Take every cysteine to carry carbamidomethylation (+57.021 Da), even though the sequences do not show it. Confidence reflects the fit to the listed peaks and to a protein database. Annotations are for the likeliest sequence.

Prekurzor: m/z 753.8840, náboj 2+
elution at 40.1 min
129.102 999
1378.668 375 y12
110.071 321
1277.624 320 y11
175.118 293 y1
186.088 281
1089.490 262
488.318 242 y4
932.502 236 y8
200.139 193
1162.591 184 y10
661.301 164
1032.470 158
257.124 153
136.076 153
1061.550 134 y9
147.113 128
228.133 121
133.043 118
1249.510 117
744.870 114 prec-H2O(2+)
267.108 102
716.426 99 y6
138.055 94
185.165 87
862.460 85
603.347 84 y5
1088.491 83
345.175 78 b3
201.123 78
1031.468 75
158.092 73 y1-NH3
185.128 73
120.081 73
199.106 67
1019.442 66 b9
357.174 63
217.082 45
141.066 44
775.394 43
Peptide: KTDTESELDLISR
Conf.: 0.99
Modified residues: none; Formula: C62H107N17O26; Share of listed intensity explained: 35%; Cleavages seen: 9 of 12; Protein's organism: Homo sapiens; Neutral mass: 1505.753 Da
Likely also present: ANACGPCIGQWDR, 2+, precursor 752.82. Ions: b2 186.088, b3 257.124, y5 661.301, y8 1031.468, y9 1088.491

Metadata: The sample was prepared from Homo sapiens. Sample details: clinical group: rheumatoid arthritis; material: CD14+ monocytes; treatment: tocilizumab; time: 4 months; method: LC-MS/MS Q Exactive. Fragmentation used: HCD.